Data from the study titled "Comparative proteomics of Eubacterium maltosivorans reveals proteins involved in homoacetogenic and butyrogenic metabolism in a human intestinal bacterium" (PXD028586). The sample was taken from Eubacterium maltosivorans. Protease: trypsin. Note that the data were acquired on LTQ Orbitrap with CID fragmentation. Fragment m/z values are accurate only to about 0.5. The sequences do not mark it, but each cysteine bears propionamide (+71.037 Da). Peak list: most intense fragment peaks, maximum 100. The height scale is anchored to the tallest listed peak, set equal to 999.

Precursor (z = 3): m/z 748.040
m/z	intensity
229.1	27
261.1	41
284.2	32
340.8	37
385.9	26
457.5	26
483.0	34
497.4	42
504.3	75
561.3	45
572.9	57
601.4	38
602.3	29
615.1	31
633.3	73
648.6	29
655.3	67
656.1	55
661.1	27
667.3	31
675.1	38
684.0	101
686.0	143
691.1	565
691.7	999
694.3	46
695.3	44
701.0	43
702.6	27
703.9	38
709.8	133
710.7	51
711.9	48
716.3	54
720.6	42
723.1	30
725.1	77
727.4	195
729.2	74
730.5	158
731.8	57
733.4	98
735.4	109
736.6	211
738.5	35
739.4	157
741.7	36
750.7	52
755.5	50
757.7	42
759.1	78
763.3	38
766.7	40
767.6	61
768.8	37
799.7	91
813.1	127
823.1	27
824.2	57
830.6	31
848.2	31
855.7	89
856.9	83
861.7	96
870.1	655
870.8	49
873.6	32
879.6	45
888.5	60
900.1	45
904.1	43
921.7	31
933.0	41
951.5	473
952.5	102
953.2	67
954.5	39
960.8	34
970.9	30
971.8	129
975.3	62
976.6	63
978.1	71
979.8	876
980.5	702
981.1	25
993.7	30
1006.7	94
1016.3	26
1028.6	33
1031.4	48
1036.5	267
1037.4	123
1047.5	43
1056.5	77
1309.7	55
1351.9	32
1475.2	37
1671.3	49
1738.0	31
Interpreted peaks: 284.2 [b3+], 504.3 [b5+], 601.4 [b6-NH3+], 655.3 [y11++], 691.7 [y18+++], 716.3 [b7-NH3+], 733.4 [b7+], 755.5 [y13++], 813.1 [y14++], 861.7 [y15-NH3++], 870.1 [y15++], 951.5 [y16++], 979.8 [y17++], 1036.5 [y18++], 1309.7 [y11+]
Interpretation: GLLGYNDSLPAYEYNPEKAK
Probability correct: 99%
PTMs: none | Molecular formula: C102H152N24O33 | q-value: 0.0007 | Organism: Eubacterium maltosivorans